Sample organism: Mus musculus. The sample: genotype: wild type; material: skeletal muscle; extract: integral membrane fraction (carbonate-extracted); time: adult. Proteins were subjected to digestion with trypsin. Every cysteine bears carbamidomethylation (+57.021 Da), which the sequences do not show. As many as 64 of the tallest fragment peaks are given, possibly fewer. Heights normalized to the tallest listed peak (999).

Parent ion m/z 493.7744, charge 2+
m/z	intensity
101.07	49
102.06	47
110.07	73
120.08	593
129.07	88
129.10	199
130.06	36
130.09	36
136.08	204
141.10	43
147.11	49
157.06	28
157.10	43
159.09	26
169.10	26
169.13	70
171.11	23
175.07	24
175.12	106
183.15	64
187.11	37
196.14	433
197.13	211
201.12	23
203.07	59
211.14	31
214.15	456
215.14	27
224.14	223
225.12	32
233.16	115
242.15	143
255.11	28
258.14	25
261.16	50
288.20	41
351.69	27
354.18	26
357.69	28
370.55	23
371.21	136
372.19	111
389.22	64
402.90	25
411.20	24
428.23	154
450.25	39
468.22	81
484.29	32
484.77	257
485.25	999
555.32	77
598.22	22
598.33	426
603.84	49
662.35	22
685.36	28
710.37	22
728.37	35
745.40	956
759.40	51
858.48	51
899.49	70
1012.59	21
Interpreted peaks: 175.12 = y1 | 371.21 = y3 | 428.23 = y4 | 485.25 = y5 | 598.33 = y6 | 745.40 = y7 | 858.48 = y8 | 242.15 = b2 | 389.22 = b3 | 255.11 = y2-NH3 | 354.18 = y3-NH3 | 411.20 = y4-NH3 | 468.22 = y5-NH3 | 728.37 = y7-NH3 | 224.14 = b2-H2O | 225.12 = b2-NH3 | 372.19 = b3-NH3 | 484.29 = b4-H2O | 101.07 = a1 | 214.15 = a2 | 484.77 = parent-H2O²⁺ | 129.10 = GV-CO internal | 157.10 = GV internal | 171.11 = LG internal | 233.16 = IF-CO internal | 261.16 = IF internal | 120.08 = Imm-F
Peptide matches: {"QIFLGGVD[Dehydrated]R": "high, 90%"}
Modifications: dehydration on D8
Calculated monoisotopic mass: 985.5345 Da
Precursor error: -0.3 ppm
Explained intensity: 71%
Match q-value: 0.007
Source protein: ADP/ATP translocase 1 (Slc25a4, P48962)
Species: Mus musculus
Observed mass: 985.534 Da